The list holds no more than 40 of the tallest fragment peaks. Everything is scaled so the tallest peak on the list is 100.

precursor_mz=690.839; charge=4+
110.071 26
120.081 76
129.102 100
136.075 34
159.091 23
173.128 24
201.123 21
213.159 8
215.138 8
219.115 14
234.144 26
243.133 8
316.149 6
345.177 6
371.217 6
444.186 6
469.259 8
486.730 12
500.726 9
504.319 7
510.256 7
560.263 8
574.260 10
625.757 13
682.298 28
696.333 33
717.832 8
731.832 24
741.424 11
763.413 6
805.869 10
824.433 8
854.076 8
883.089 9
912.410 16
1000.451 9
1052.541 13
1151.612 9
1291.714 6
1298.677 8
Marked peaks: 234.144 [y2] | 510.256 [y4] | 696.333 [y5] | 824.433 [y6] | 469.259 [y7²⁺] | 1052.541 [y8] | 1151.612 [y9] | 1298.677 [y10] | 854.076 [y20³⁺] | 883.089 [y21³⁺] | 201.123 [b2] | 316.149 [b3] | 1000.451 [b8] | 500.726 [b8²⁺] | 574.260 [b9²⁺] | 682.298 [b11²⁺] | 731.832 [b12²⁺] | 912.410 [b15²⁺] | 129.102 [y1-H2O] | 345.177 [y3-H2O] | 173.128 [a2] | 110.071 [imm H] | 120.081 [imm F] | 159.091 [imm W]
Proposed peptide: LSDFDREHFSEVFVDLKWFESK [99%]
Molecular formula: C129H182N30O38; Calculated mass: 2759.3231 Da; Backbone bonds with an ion: 14 of 21; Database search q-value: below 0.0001; Species: Homo sapiens; Neutral mass: 2759.327 Da; Stretches of unproven order: F4-H8, S10-E11, F19-E20, S21-K22

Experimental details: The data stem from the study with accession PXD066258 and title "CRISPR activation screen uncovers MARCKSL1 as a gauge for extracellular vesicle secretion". Derived from Homo sapiens. TurboID streptavidin pull-down gel bands; reduction, alkylation, in-gel trypsin digestion. The proteins had been digested by trypsin. Note that fragmentation was by HCD.